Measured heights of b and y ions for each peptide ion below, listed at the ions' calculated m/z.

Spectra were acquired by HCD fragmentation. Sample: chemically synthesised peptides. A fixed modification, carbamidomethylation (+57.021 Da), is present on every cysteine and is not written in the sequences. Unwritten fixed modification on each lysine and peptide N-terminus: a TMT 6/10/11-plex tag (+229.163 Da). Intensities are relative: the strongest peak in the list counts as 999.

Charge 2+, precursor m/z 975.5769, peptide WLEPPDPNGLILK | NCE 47
376.276   410 <y1>; 416.250   999 <b1>; 489.360   260 <y2>; 529.334   280 <b2>; 602.444   90 <y3>
658.376   160 <b3>; 715.528   20 <y4>; 755.429   10 <b4>; 772.549   70 <y5>; 967.509   10 <b6>
983.645   30 <y7>

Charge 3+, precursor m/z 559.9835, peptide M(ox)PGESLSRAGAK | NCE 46
366.240   80 <y5(2+)>; 376.276   619 <y1>; 377.206   250 <b1>; 409.756   70 <y6(2+)>; 447.313   250 <y2>
466.298   90 <y7(2+)>; 504.334   859 <y3>; 509.814   350 <y8(2+)>; 531.280   40 <b3>; 575.371   889 <y4>
602.846   90 <y10(2+)>; 651.372   999 <y11(2+)>; 660.322   80 <b4>; 747.354   80 <b5>; 1018.621   60 <y8>
1103.572   80 <b8>; 1231.630   70 <b10>; 1302.667   360 <b11>

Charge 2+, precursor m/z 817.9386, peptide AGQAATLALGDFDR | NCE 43
175.119   999 <y1>; 290.146   60 <y2>; 301.207   260 <b1>; 358.229   210 <b2>; 437.214   809 <y3>
486.287   430 <b3>; 552.241   30 <y4>; 557.324   410 <b4>; 609.263   60 <y5>; 628.362   320 <b5>
722.347   60 <y6>; 729.409   420 <b6>; 793.384   100 <y7>; 842.493   180 <b7>; 906.468   70 <y8>
913.530   150 <b8>; 1007.516   60 <y9>; 1026.615   50 <b9>; 1078.553   50 <y10>; 1149.590   60 <y11>
1198.663   30 <b11>; 1334.670   70 <y13>

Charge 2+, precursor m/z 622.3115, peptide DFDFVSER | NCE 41
175.119   509 <y1>; 304.162   50 <y2>; 345.197   230 <b1>; 391.194   70 <y3>; 490.262   50 <y4>
492.266   70 <b2>; 607.292   999 <b3>; 637.330   569 <y5>; 752.357   50 <y6>; 754.361   450 <b4>
853.429   120 <b5>; 899.426   280 <y7>; 940.461   50 <b6>

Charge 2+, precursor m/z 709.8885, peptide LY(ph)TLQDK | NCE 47
343.254   719 <b1>; 376.276   999 <y1>; 491.303   170 <y2>; 586.284   340 <b2>; 619.361   160 <y3>
687.332   160 <b3>; 732.445   60 <y4>; 800.416   50 <b4>; 833.493   50 <y5>; 1043.501   40 <b6>
1076.523   20 <y6>

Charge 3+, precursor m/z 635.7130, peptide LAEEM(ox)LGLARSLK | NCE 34
343.254   999 <b1>; 366.750   85 <y4(2+)>; 376.276   889 <y1>; 402.269   122 <y5(2+)>; 414.291   353 <b2>
458.811   61 <y6(2+)>; 487.321   244 <y7(2+)>; 489.360   463 <y2>; 543.334   634 <b3>; 543.863   341 <y8(2+)>
576.392   889 <y3>; 617.381   402 <y9(2+)>; 665.374   158 <b10(2+)>; 672.377   451 <b4>; 681.902   195 <y10(2+)>
708.890   73 <b11(2+)>; 746.424   85 <y11(2+)>; 765.432   37 <b12(2+)>; 781.942   463 <y12(2+)>; 819.412   158 <b5>
932.496   61 <b6>; 989.518   146 <b7>

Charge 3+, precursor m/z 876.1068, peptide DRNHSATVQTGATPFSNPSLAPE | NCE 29
148.060   30 <y1>; 245.113   999 <y2>; 316.150   140 <y3>; 345.197   70 <b1>; 506.262   20 <b7(2+)>
555.796   40 <b8(2+)>; 613.319   10 <y6>; 615.341   10 <b3>; 619.826   90 <b9(2+)>; 670.349   60 <b10(2+)>
698.860   110 <b11(2+)>; 727.362   40 <y7>; 734.379   230 <b12(2+)>; 752.400   30 <b4>; 784.903   559 <b13(2+)>
814.394   30 <y8>; 833.429   20 <b14(2+)>; 839.432   10 <b5>; 906.963   130 <b15(2+)>; 910.469   10 <b6>
950.479   120 <b16(2+)>; 1007.501   559 <b17(2+)>; 1056.027   20 <b18(2+)>; 1099.543   90 <b19(2+)>; 1110.585   40 <b8>
1156.085   90 <b20(2+)>; 1191.604   130 <b21(2+)>; 1238.644   20 <b9>; 1339.692   10 <b10>; 1467.750   20 <b12>
1568.798   40 <b13>

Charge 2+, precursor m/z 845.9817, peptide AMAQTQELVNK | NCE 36
301.207   766 <b1>; 376.276   599 <y1>; 432.248   866 <b2>; 490.319   999 <y2>; 503.285   699 <b3>
589.387   566 <y3>; 631.344   833 <b4>; 702.471   500 <y4>; 732.391   400 <b5>; 831.514   333 <y5>
860.450   333 <b6>; 959.572   233 <y6>; 989.492   866 <b7>; 1060.620   400 <y7>; 1102.576   599 <b8>
1188.679   200 <y8>; 1201.645   400 <b9>; 1259.716   266 <y9>; 1315.688   133 <b10>; 1390.756   166 <y10>

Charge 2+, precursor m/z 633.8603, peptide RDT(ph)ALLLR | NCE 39
175.119   679 <y1>; 288.203   999 <y2>; 377.178   20 <b4(2+)>; 386.271   120 <b1>; 401.287   50 <y3>
433.720   40 <b5(2+)>; 490.262   20 <b6(2+)>; 501.298   110 <b2>; 514.371   40 <y4>